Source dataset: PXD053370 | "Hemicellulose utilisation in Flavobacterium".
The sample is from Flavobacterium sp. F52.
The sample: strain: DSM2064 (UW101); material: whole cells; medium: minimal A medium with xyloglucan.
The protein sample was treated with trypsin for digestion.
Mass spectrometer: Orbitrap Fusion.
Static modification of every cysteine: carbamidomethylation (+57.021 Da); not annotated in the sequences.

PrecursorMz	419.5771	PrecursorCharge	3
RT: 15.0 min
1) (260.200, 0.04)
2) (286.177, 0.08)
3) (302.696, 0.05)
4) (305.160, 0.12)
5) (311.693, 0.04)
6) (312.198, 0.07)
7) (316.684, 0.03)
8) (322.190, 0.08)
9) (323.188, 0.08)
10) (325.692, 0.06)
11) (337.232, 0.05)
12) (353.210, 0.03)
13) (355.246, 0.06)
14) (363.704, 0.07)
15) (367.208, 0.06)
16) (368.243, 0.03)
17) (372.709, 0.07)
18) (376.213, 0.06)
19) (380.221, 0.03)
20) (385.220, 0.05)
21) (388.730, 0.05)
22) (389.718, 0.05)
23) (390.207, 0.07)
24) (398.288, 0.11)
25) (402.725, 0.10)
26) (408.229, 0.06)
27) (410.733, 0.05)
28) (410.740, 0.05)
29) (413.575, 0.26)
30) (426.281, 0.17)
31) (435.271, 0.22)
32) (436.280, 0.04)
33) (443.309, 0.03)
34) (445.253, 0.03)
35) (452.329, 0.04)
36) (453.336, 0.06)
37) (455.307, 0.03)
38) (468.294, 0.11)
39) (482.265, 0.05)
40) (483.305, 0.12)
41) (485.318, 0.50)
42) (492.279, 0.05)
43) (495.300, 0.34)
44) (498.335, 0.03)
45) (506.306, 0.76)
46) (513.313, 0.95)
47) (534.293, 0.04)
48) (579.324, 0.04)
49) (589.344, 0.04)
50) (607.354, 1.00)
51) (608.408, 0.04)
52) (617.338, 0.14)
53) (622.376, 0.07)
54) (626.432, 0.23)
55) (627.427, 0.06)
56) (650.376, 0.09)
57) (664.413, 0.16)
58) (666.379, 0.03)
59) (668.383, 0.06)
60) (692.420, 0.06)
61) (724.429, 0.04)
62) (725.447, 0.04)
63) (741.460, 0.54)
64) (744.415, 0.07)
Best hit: RVVASHTAIFR
ID confidence: high, 99%
Modified residues: none | Formula: C56H93N19O14 | Theoretical neutral mass: 1255.7149 Da | Explained intensity: 66% | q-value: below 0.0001 | Precursor neutral mass: 1255.709 Da
Assignments:
| m/z | ion |
|---|---|
| 286.177 | internal-TAI |
| 305.160 | y(2)-NH3+ |
| 316.684 | b(6)-H2O++ |
| 322.190 | y(2)+ |
| 325.692 | b(6)++ |
| 337.232 | b(3)-H2O+ |
| 355.246 | b(3)+ |
| 363.704 | y(6)-H2O++ |
| 367.208 | b(7)-H2O++ |
| 372.709 | y(6)++ |
| 376.213 | b(7)++ |
| 398.288 | a(4)+ |
| 402.725 | b(8)-H2O++ |
| 413.575 | precursor-H2O+++ |
| 426.281 | b(4)+ |
| 435.271 | y(3)+ |
| 485.318 | a(5)+ |
| 492.279 | y(9)-H2O++ |
| 495.300 | b(5)-H2O+ |
| 506.306 | y(4)+ |
| 513.313 | b(5)+ |
| 589.344 | y(5)-H2O+ |
| 607.354 | y(5)+ |
| 622.376 | a(6)+ |
| 650.376 | b(6)+ |
| 744.415 | y(6)+ |